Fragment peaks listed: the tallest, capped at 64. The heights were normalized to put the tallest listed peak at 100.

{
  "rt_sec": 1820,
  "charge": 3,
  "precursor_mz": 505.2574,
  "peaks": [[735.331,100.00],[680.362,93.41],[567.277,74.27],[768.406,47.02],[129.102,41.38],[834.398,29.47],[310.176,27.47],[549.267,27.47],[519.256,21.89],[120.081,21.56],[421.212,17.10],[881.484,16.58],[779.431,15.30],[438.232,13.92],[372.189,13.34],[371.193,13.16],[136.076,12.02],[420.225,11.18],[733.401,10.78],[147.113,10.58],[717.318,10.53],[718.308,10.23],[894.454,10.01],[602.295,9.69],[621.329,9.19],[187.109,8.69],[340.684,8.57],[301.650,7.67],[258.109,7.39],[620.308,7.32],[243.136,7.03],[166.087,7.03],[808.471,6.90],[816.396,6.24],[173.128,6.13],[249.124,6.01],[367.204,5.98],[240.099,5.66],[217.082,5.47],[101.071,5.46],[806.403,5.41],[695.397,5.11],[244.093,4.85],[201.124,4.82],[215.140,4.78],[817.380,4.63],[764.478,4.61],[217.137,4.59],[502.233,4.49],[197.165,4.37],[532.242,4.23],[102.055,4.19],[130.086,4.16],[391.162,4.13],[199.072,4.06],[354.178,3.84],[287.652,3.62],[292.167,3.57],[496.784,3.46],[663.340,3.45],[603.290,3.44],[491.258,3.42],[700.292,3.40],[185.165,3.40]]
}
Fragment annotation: y1 +K = 147.113, y2 +Y = 310.176, y3 +Q = 438.232, y4 +E = 567.277, y5 +L = 680.362, y5^2 = 340.684, y6 +V = 779.431, y7 +D = 894.454, b3 +KNE = 372.189, b4 +F = 519.256, b5 +T = 620.308, b6 +D = 735.331, b7 +V = 834.398, y1-H2O = 129.102, y1-NH3 = 130.086, y2-H2O = 292.167, y3-H2O = 420.225, y3-NH3 = 421.212, y4-H2O = 549.267, y5-NH3 = 663.340, b3-H2O = 354.178, b4-NH3 = 502.233, b5-H2O = 602.295, b5-H2O^2 = 301.650, b6-H2O = 717.318, b6-NH3 = 718.308, b7-H2O = 816.396, b7-NH3 = 817.380, a4 = 491.258, a7 = 806.403, TD-H2O internal = 199.072, LE-CO internal = 215.140, TD internal = 217.082, EQ-H2O internal = 240.099, LE internal = 243.136, NE internal = 244.093, FT internal = 249.124, EQ internal = 258.109, LEQ internal = 371.193, NEF internal = 391.162, immonium Q = 101.071, immonium E = 102.055, immonium F = 120.081, immonium Y = 136.076
Best hit: KNEFTDVLEQYK
ID confidence: 99%
Not ruled out: none close
Chemical formula: C68H104N16O23 | Precursor mass error: +2.9 ppm | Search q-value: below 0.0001 | Protein: GMP synthase [glutamine-hydrolyzing] (guaA, F0RH22) | Protein positions: 254-265 | Residues the ladder does not order: K1-E3

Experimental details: Organisms in this study: Cellulophaga lytica and Pseudosulfitobacter pseudonitzschiae. Sample details: material: cells from agar colonies; medium: RMAR agar (1.2% agar). Digest: trypsin. Acquired on Orbitrap Exploris 480 with HCD.